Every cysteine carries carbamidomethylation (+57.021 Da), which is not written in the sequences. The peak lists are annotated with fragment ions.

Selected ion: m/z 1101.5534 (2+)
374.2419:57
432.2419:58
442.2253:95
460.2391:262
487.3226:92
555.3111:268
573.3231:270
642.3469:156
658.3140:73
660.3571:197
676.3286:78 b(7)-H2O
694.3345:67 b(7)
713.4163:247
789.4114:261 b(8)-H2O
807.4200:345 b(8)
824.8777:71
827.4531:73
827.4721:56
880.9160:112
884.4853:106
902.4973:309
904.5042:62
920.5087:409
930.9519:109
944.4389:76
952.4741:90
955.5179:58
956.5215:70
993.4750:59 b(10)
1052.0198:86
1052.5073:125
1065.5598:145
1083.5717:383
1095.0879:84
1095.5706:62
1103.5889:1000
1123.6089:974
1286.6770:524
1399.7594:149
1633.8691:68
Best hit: GVSLSSYLEGLMASTISSNASK
Match probability: 60%

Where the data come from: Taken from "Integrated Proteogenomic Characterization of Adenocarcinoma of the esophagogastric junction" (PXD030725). This one is from Homo sapiens. Recorded for this sample: material: esophagogastric junction tissue. Proteolysis: trypsin. MS used: autoflex.